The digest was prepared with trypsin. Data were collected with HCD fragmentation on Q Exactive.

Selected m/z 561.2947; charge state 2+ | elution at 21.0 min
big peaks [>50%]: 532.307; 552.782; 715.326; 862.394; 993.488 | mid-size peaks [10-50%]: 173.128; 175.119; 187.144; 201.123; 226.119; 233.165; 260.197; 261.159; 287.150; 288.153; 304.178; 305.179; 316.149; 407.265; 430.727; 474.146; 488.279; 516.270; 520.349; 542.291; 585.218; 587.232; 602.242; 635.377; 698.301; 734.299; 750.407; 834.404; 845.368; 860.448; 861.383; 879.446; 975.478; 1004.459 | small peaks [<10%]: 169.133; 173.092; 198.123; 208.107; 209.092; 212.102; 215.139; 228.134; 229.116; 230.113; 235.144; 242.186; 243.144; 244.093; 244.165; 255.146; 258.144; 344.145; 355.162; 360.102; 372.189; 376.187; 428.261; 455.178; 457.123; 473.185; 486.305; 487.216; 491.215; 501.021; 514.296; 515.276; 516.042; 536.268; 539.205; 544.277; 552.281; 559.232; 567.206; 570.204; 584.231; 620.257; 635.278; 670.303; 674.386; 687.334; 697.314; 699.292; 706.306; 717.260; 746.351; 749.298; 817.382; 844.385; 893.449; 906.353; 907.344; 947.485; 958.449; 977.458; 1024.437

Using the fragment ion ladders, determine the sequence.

The precursor appears at m/z 561.2947 with charge 2+; its neutral mass is 1120.575 Da.

Series: y; read from: C-terminus; start: water plus a proton (19.018):
y2 260.197: +241.179 = a gap, perhaps K + L/I
y3 407.265: +147.068 = F
y4 520.349: +113.084 = L/I
y(n) 879.446: +359.097 = residues left unassigned
y(n) 993.488: +114.042 = N
MH+ - last y ion: 128.09 = K

The b ions, taken from the N-terminus, build up from a proton (1.007):
b2 243.144: +242.137 = a gap, perhaps E + L/I, or K + N
b(n) 602.242: +359.098 = residues left unassigned
b(n) 715.326: +113.084 = L/I
b(n) 862.394: +147.068 = F
b(n) 975.478: +113.084 = L/I
Remainder from the last b ion to MH+ minus water: 128.09 = K

The steps fix KN(359.098 Da)LFLK, where a mass stands for residues that they leave open. L = Leu or Ile.

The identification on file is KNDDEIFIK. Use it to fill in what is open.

359.098 Da is DDE, whose residues add up to 359.096.
Its calculated mass is 1120.576 Da, and the precursor gives 1120.575.

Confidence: 0.95
Fragment matches:
mz,ion
226.119,b2-NH3
233.165,int. IF-CO
242.186,y2-H2O
243.144,b2
260.197,y2
261.159,int. IF
360.102,int. DDE
407.265,y3
473.185,int. DDEI
474.146,int. NDDE
520.349,y4
552.782,parent-NH3 2+
584.231,b5-H2O
585.218,b5-NH3
602.242,b5
687.334,a6
697.314,b6-H2O
698.301,b6-NH3
715.326,b6
834.404,a7
844.385,b7-H2O
845.368,b7-NH3
862.394,b7
879.446,y7
947.485,a8
958.449,b8-NH3
975.478,b8
993.488,y8